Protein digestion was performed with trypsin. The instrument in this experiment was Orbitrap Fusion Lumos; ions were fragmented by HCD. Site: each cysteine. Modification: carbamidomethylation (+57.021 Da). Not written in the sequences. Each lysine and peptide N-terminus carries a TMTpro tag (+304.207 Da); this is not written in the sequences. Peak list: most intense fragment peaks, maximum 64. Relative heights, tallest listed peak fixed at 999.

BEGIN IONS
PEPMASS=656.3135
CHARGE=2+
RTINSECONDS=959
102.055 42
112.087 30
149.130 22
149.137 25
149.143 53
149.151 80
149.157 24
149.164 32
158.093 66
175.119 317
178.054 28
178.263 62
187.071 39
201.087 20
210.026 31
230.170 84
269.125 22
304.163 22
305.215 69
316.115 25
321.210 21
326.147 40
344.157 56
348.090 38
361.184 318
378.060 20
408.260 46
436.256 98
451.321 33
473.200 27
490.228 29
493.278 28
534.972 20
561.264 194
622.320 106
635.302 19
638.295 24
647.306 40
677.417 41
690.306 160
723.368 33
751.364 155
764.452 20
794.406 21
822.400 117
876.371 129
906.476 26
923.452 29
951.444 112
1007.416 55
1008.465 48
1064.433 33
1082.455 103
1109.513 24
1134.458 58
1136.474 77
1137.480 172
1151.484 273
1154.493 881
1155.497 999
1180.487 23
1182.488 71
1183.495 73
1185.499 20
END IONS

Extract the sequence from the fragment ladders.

For the precursor at m/z 656.3135 in charge state 2+, the neutral mass is 1310.612 Da.

Starting from water plus a proton (19.018), the y series reads from the C-terminus:
y1 175.119: +156.101 = R
y2 304.163: +129.044 = E
y3 361.184: +57.021 = G
y4 490.228: +129.044 = E
y5 561.264: +71.036 = A
y6 690.306: +129.042 = E
y? 876.371: +186.065 = a mass that would fit W, or A + D, or E + G
MH+ minus the last y ion: 435.25 = M with the terminal +304.21

b ladder as read from the N-terminus, with a proton (1.007) as the base:
b1 436.256: +435.249 = M with the terminal +304.21
b2 493.278: +57.022 = G
b3 622.320: +129.042 = E
b4 751.364: +129.044 = E
b5 822.400: +71.036 = A
b6 951.444: +129.044 = E
b7 1008.465: +57.021 = G
How far from the last b ion to MH+ minus water? 285.14 = a mass that would fit E + R, or V + W

The matched peptide is MGEEAEGER, calculated mass 1310.610 Da.

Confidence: confident
Marked peaks:
mz,ion
102.055,Imm-E
112.087,Imm-R-NH3
158.093,y1-NH3
175.119,y1
304.163,y2
305.215,intact tag
316.115,GEE internal
344.157,y3-NH3
361.184,y3
408.260,a1
436.256,b1
473.200,y4-NH3
490.228,y4
493.278,b2
561.264,y5
622.320,b3
647.306,p-H2O^2+
690.306,y6
723.368,a4
751.364,b4
794.406,a5
822.400,b5
876.371,y8
923.452,a6
951.444,b6
1008.465,b7